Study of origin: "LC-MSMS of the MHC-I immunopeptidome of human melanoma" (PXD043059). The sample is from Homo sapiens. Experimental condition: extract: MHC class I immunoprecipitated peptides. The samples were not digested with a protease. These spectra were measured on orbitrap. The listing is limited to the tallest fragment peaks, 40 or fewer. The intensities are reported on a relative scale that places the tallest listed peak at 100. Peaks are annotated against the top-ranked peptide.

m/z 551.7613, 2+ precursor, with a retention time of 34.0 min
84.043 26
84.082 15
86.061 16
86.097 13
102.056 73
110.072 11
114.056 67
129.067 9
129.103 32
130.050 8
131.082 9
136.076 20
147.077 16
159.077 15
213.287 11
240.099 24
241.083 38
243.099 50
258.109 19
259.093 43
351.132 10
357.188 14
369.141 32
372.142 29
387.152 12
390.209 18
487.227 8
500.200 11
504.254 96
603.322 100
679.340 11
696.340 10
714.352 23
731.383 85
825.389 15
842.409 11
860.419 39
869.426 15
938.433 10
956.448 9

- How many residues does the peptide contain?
  Length: 10 residues.

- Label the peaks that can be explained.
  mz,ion
603.32,y6
504.25,y5
731.38,y7
102.06,imm(E)
114.06,b1
243.10,b2
259.09,int(EE)
860.42,y8
241.08,int(EE-H2O)
369.14,int(EEQ-H2O)
372.14,b3
84.04,imm(E-H2O)
240.10,int(EQ-H2O)
714.35,y7-NH3
258.11,int(EQ)
390.21,y4
86.06,a1
147.08,y2
159.08,int(SA)
357.19,y7-H2O^2
387.15,int(EEQ)
842.41,y8-H2O
500.20,b4
938.43,b8-H2O
131.08,int(SA-CO)
956.45,b8
129.07,y2-H2O
487.23,y5-NH3

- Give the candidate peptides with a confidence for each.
  (ac)-AEEQVNRSAG (firm, 99%)

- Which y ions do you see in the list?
  y2, y4, y5, y6, y7 and y8.

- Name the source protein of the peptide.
  Adenosine 5'-monophosphoramidase HINT3 (HINT3, Q9NQE9), residues 2 to 11.